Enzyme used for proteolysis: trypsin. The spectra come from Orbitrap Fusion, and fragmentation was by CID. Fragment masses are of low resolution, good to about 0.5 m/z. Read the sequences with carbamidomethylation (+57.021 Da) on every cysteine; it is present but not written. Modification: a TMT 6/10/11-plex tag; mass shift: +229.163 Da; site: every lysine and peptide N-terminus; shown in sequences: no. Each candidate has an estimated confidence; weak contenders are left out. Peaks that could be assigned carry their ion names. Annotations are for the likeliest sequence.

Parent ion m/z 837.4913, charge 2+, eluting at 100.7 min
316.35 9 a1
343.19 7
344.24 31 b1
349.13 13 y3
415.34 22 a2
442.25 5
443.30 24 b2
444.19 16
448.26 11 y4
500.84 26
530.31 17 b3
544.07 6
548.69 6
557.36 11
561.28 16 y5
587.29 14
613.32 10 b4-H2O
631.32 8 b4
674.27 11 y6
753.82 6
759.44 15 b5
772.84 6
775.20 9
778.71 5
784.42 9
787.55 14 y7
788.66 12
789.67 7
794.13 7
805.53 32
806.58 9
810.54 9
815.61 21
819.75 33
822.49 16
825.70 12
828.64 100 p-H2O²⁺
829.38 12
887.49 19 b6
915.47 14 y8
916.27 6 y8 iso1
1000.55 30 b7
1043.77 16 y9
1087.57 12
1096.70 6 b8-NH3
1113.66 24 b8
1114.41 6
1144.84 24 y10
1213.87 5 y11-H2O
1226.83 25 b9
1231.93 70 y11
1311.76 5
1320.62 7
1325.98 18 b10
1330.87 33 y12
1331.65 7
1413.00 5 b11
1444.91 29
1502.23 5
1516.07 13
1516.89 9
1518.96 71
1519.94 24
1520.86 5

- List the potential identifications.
  NVSTQQLLLVSSR, probability 99%